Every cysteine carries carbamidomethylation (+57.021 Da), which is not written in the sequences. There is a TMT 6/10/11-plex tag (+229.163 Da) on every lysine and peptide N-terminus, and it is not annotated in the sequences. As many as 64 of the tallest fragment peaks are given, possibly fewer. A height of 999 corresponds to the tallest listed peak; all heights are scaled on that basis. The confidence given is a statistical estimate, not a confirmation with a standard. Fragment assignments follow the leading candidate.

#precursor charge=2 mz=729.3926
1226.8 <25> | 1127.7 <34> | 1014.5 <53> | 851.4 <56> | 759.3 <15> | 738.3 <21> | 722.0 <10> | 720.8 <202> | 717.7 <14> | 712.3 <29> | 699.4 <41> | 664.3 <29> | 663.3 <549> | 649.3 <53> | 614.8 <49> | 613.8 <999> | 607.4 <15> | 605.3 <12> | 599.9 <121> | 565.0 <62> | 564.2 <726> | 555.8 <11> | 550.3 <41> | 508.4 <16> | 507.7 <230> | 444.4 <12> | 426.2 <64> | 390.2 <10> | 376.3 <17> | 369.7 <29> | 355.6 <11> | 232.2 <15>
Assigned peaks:
232.2	y2
390.2	b1
444.4	y4
507.7	b6²⁺
564.2	b7²⁺
613.8	b8²⁺
663.3	b9²⁺
720.8	p-H2O²⁺
738.3	b4
851.4	b5
1014.5	b6
1127.7	b7
1226.8	b8
Best candidate: CPNHLYLVVN
Assignment confidence: confident
PTMs: only the fixed ones | Elemental formula: C63[13C]4H105N16[15N]O17S | Calculated mass: 1456.7700 Da | Error: +0.5 ppm | Share of listed intensity explained: 82% | Bonds covered: 7 of 9 | Neutral mass: 1456.771 Da | Peptide ends: one end was not made by the enzyme | Residues whose order the peaks leave open: P2-H4

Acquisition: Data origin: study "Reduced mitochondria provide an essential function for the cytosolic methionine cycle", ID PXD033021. The specimen is from Paratrimastix pyriformis. Sample conditions: material: cells; tmt channels: differential centrifugation subcellular fractions (LOPIT). The proteins had been digested by trypsin. Mass spectrometer Orbitrap Fusion, fragmentation CID. Expect fragment mass errors of up to 0.5 m/z.